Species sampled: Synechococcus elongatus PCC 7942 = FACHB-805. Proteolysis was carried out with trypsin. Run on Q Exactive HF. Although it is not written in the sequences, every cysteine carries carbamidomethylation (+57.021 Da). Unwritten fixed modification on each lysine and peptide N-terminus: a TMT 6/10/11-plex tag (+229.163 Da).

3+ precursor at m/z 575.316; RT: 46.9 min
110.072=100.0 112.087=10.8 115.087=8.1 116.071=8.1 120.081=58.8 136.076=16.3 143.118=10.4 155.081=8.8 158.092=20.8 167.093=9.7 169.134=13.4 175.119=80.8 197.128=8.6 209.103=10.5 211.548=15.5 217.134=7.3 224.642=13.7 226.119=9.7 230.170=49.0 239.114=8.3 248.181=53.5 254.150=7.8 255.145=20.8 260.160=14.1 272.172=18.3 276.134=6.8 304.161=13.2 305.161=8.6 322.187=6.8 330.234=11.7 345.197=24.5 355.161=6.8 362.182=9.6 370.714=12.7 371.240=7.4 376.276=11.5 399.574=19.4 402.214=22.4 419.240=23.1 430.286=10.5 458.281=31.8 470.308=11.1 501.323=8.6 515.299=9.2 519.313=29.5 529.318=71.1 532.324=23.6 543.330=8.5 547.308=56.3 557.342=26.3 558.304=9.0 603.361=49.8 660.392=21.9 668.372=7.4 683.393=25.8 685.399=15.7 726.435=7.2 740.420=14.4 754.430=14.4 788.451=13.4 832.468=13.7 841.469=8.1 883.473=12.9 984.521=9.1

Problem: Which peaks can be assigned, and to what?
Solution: {"175.119": "y1 +R", "322.187": "y2 +F", "419.240": "y3 +P", "532.324": "y4 +L", "603.361": "y5 +A", "740.420": "y6 +H", "370.714": "y6 2+", "841.469": "y7 +T", "345.197": "b1 +D", "458.281": "b2 +L", "529.318": "b3 +A", "683.393": "b5 +PG", "754.430": "b6 +A", "883.473": "b7 +E", "984.521": "b8 +T", "158.092": "y1-NH3", "305.161": "y2-NH3", "402.214": "y3-NH3", "515.299": "y4-NH3", "430.286": "a2", "501.323": "a3", "726.435": "a6", "155.081": "int. PG", "209.103": "int. HA", "226.119": "int. APG", "239.114": "int. TH", "355.161": "int. PGAE", "110.072": "immonium H", "112.087": "immonium R-NH3", "120.081": "immonium F", "230.170": "intact tag"}

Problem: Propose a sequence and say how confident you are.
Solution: DLAPGAETHALPFR
Posterior probability: 0.99
Could also be: none in contention

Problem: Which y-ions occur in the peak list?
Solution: y1, y2, y3, y4, y5, y6 and y7.

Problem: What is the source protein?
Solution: DhnA (SEB0018, Q935X8), residues 119 to 132.